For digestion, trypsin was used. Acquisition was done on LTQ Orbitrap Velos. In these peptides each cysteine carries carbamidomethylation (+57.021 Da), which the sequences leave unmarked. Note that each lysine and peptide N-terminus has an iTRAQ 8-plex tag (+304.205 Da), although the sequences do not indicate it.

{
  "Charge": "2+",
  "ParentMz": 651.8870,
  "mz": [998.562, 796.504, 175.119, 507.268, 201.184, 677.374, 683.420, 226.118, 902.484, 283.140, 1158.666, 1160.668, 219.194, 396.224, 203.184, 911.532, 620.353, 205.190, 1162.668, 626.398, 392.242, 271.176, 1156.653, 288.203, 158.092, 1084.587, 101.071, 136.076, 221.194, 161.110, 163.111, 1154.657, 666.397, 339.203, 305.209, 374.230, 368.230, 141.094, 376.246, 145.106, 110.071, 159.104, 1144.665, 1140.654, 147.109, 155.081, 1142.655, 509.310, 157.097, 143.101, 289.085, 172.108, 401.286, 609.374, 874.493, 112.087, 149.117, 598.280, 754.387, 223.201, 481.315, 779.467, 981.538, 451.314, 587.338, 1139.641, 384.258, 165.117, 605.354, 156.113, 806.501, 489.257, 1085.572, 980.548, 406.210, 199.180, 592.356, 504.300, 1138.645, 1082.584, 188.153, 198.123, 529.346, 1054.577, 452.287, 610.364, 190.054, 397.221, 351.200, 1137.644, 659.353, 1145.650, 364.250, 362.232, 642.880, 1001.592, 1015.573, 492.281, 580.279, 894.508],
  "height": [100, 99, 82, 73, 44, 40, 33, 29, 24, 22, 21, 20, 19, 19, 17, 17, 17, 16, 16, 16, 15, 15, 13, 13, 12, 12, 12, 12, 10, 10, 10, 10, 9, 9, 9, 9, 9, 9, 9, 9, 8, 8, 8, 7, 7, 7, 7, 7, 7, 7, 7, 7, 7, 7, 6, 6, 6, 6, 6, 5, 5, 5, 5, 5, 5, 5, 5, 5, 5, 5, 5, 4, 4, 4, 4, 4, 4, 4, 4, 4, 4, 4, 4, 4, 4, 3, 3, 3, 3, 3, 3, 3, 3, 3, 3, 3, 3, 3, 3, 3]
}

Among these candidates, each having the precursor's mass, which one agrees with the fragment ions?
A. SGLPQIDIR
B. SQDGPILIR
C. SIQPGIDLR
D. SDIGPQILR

(D)
The b and y ions that match come to 5 for A, 7 for B, 5 for C and 14 for D.

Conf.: 99%
Fragment annotation:
y1 +R	175.12
y2 +L	288.20
y3 +I	401.29
y4 +Q	529.35
y5 +P	626.40
y6 +G	683.42
y7 +I	796.50
y8 +D	911.53
b1 +S	392.24
b2 +D	507.27
b3 +I	620.35
b4 +G	677.37
b6 +PQ	902.48
b7 +I	1015.57
y1-NH3	158.09
y2-NH3	271.18
y3-NH3	384.26
y5-NH3	609.37
y6-NH3	666.40
y8-NH3	894.51
b2-H2O	489.26
a1	364.25
a3	592.36
a6	874.49
precursor-H2O++	642.88
internal-GP	155.08
internal-PQ-CO	198.12
internal-PQ	226.12
internal-GPQ	283.14
internal-PQI	339.20
internal-IGPQ	396.22
internal-PQIL	452.29
immonium Q	101.07
immonium R-NH3	112.09